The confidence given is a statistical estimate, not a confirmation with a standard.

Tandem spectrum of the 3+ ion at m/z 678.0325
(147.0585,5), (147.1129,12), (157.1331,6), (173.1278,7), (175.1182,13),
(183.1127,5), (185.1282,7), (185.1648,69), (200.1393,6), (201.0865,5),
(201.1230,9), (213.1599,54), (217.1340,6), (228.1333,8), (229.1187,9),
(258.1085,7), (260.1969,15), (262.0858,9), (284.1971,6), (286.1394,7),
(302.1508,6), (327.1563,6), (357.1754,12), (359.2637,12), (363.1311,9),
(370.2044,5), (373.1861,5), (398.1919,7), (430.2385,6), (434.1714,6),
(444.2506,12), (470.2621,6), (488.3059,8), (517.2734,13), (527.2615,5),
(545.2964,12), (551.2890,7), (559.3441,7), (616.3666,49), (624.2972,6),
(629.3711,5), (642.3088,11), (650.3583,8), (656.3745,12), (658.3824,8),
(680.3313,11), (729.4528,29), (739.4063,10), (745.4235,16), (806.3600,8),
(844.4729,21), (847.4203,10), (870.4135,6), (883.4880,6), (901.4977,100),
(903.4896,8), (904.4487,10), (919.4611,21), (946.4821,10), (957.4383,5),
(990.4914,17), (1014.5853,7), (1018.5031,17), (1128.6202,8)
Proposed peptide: VLAGPFATM[+15.9949]NLGDLGAEVIK (confidence 99%)
Mods: oxidation on M9
Mass error: +2.3 ppm
Matched intensity: 66%
Bond coverage: 14 of 19
Protein: Succinyl-CoA:glutarate CoA-transferase (SUGCT, A0AAF6DME1)
Protein positions: 52-71
Residues the ladder does not order: V1-L2, G4-A7, T8-M9
Peak identities: 147.11 (y1), 185.16 (a2), 200.14 (int NL-CO), 201.09 (int AE), 201.12 (int DL-CO), 213.16 (b2), 228.13 (int NL), 229.12 (int DL), 258.11 (int GAE), 260.20 (y2), 262.09 (int M[+15.9949]N), 284.20 (b3), 286.14 (int LGD), 302.15 (int GPF), 357.18 (int DLGA), 359.26 (y3), 363.13 (int TM[+15.9949]N), 373.19 (int AGPF), 434.17 (int ATM[+15.9949]N), 488.31 (y4), 559.34 (y5), 616.37 (y6), 656.37 (b7), 729.45 (y7), 739.41 (b8-H2O), 844.47 (y8), 883.49 (y9-H2O), 901.50 (y9), 904.45 (b9), 1014.59 (y10), 1018.50 (b10), 1128.62 (y11)
Likely co-fragmented peptide: LAAESDFIVVAC[+71.0371]SLTPATR (3+, m/z 679.03): 175.12 (y1), 185.13 (b2), 745.42 (y7), 847.42 (b8), 919.46 (y8), 946.48 (b9)

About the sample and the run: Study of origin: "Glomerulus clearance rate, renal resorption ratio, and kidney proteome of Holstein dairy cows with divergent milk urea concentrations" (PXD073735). The sample was taken from Bos taurus. Sample details: strain: German Holstein; material: kidney cortex and medulla; medium: total mixed ration, 15% crude protein. Enzyme: trypsin. The mass spectrometer used for acquisition was Q Exactive HF.